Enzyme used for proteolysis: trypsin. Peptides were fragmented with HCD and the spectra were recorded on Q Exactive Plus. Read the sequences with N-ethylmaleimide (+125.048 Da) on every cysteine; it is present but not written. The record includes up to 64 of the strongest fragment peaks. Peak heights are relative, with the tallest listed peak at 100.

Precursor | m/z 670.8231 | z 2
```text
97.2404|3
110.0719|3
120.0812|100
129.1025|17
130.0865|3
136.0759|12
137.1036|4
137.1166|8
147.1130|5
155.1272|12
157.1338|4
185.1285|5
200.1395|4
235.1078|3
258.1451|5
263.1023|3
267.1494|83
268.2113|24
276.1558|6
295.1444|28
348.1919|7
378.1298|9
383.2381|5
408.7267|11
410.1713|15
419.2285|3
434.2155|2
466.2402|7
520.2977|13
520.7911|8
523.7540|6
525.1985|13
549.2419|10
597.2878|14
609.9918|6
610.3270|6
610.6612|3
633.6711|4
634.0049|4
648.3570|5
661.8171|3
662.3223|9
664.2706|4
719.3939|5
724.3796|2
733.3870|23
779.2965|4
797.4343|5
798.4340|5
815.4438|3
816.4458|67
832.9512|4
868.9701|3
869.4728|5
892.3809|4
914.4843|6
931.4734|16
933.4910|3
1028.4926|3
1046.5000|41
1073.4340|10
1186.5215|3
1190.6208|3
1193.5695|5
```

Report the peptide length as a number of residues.
A total of 11 residues.

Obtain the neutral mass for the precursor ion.
M = (m/z − 1.00728) × 2 = 1339.632 Da.

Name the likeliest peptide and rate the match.
FFDDPAQHDLK(+8), 99%

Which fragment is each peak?
- y1, 155.1272
- y2, 268.2113
- y3, 383.2381
- y4, 520.2977
- y5, 648.3570
- y6, 719.3939
- y7, 816.4458
- y7++, 408.7267
- y8, 931.4734
- y8++, 466.2402
- y9, 1046.5000
- y9++, 523.7540
- y10, 1193.5695
- y10++, 597.2878
- b2, 295.1444
- b3, 410.1713
- b4, 525.1985
- b9, 1073.4340
- b10, 1186.5215
- y1-H2O, 137.1166
- y7-H2O, 798.4340
- y9-H2O, 1028.4926
- a2, 267.1494
- precursor-H2O++, 661.8171
- internal-FD-CO, 235.1078
- internal-FD, 263.1023
- internal-FDD, 378.1298
- internal-PAQH, 434.2155
- internal-PAQHD, 549.2419
- internal-PAQHDL, 662.3223
- imm(H), 110.0719
- imm(F), 120.0812

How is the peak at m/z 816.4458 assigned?
m/z 816.4458, ion y7, the last 7 residues (PAQHDLK), charge 1+.

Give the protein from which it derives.
GH11341p (Rpn5, Q9V3Z4), residues 213 to 223.